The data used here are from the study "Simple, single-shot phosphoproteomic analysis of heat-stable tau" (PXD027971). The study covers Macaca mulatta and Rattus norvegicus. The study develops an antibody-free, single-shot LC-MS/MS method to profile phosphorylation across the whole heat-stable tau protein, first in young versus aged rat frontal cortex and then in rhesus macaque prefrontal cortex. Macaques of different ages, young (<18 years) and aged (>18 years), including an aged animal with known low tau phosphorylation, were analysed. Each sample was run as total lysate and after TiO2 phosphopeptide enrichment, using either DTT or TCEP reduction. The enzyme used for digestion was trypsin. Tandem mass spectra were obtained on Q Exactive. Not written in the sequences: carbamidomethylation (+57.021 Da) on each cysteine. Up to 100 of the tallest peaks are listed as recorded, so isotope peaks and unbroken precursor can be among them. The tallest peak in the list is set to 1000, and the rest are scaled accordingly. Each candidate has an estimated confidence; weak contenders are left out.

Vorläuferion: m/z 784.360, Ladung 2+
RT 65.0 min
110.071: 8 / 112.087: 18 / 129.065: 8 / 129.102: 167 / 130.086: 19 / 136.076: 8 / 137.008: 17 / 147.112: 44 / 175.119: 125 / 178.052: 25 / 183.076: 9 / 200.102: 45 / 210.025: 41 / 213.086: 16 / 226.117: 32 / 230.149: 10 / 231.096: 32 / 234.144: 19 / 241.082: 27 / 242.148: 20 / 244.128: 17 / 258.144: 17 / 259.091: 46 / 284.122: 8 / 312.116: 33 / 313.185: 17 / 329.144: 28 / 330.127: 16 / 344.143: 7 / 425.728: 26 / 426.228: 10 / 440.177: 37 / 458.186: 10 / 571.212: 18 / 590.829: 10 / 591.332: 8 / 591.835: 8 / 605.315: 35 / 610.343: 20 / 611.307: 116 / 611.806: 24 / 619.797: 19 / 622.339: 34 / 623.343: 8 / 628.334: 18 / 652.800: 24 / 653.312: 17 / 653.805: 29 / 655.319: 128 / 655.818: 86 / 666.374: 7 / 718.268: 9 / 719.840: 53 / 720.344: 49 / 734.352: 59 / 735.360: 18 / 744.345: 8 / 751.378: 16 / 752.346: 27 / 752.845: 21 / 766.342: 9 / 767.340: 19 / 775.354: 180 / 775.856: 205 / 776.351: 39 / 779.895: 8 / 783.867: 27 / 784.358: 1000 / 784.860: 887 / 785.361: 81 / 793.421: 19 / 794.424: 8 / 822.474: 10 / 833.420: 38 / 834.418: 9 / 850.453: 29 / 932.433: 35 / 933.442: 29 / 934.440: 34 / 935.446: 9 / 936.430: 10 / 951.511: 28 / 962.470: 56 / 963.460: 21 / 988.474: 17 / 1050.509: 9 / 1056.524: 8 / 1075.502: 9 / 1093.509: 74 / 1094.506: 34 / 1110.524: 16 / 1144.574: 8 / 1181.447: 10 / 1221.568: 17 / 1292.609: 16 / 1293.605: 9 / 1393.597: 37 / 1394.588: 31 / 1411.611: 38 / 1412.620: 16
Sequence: EEAQMEVEQYRR (0.99)
Modified residues: none; Chemical formula: C64H102N20O24S; Calculated monoisotopic mass: 1566.7097 Da; Backbone bonds with an ion: 8 of 11; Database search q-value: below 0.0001; Neutral mass: 1566.705 Da
Peaks accounted for:
175.119: y1
622.339: y4
751.378: y5
850.453: y6
425.728: y6++
1110.524: y8
619.797: y9++
655.319: y10++
719.840: y11++
259.091: b2
330.127: b3
458.186: b4
718.268: b6
1393.597: b11
605.315: y4-NH3
734.352: y5-NH3
833.420: y6-NH3
962.470: y7-NH3
1093.509: y8-NH3
1221.568: y9-NH3
1292.609: y10-NH3
241.082: b2-H2O
312.116: b3-H2O
440.177: b4-H2O
571.212: b5-H2O
231.096: a2
775.354: precursor-H2O++
775.856: precursor-NH3++
784.358: precursor++
200.102: internal AQ
329.144: internal EAQ
112.087: immonium R-NH3
136.076: immonium Y
426.228: y6++ isotope
623.343: y4 isotope
655.818: y10++ isotope
720.344: y11++ isotope
735.360: y5-NH3 isotope
776.351: precursor-NH3++ isotope
784.860: precursor++ isotope
785.361: precursor++ 2nd isotope
834.418: y6-NH3 isotope
1094.506: y8-NH3 isotope
1293.605: y10-NH3 isotope